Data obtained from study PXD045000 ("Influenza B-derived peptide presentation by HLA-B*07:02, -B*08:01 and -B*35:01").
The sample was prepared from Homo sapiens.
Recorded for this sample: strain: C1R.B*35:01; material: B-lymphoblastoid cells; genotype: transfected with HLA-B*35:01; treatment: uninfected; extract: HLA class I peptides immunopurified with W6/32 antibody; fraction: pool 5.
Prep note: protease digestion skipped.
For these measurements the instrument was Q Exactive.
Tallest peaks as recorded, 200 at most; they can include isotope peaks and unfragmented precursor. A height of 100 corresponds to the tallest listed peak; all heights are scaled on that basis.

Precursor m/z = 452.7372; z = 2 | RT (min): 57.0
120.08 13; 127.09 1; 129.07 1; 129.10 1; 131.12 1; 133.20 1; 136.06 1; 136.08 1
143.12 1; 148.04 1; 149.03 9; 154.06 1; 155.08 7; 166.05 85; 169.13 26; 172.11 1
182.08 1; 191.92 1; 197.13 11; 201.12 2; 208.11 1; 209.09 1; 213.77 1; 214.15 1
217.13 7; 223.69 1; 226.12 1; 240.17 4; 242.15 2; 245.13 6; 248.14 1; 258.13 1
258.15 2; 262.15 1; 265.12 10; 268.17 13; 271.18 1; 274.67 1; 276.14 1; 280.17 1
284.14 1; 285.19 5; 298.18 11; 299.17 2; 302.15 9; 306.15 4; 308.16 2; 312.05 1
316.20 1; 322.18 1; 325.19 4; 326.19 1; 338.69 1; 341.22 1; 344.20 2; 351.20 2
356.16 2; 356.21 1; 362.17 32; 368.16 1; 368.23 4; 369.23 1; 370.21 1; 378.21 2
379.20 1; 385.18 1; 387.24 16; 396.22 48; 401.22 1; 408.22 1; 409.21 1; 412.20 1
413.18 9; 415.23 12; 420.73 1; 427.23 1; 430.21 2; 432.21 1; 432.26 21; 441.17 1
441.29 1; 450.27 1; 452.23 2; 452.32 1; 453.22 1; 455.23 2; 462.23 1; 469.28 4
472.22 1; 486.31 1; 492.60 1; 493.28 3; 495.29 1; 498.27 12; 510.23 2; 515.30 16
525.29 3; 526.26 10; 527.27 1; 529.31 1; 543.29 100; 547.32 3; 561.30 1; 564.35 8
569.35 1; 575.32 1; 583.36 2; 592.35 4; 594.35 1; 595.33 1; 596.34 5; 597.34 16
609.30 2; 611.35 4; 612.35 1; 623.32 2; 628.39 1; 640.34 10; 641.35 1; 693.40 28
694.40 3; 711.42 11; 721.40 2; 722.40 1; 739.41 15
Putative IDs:
  FPGLQPVM(ox) - near certain, 99%
Mods: oxidation on M8 | Formula: C42H65N9O11S | Monoisotopic mass: 903.4524 Da | Matched intensity: 74% | Observed mass: 903.460 Da
Peaks accounted for: 543.29 [b(5)]; 166.05 [y(1)]; 396.22 [internal PGLQ]; 362.17 [y(3)]; 693.40 [y(7)-CH4SO]; 169.13 [internal PV-CO]; 515.30 [a(5)]; 387.24 [a(4)]; 739.41 [b(7)]; 268.17 [internal PGL]; 415.23 [b(4)]; 298.18 [y(3)-CH4SO]; 711.42 [a(7)]; 197.13 [internal PV]; 526.26 [b(5)-NH3]; 265.12 [y(2)]; 640.34 [b(6)]; 302.15 [b(3)]; 217.13 [a(2)]; 155.08 [internal PG]; 245.13 [b(2)]; 596.34 [y(6)-CH4SO]; 325.19 [internal QPV]; 592.35 [internal PGLQPV]; 525.29 [b(5)-H2O]; 694.40 [y(7)-CH4SO iso1]; 493.28 [internal PGLQP]; 721.40 [b(7)-H2O]; 242.15 [internal LQ]; 201.12 [y(2)-CH4SO]; 299.17 [internal GLQ]; 623.32 [b(6)-NH3]; 226.12 [internal QP]; 612.35 [a(6)]; 722.40 [b(7)-H2O iso1]; 420.73 [parent-CH4SO^2+]; 127.09 [internal PG-CO]; 472.22 [y(4)-H2O]; 214.15 [internal LQ-CO]; 148.04 [y(1)-H2O]; 284.14 [b(3)-H2O]; 326.19 [internal QPV iso1]; 527.27 [b(5)-NH3 iso1]; 641.35 [b(6) iso1]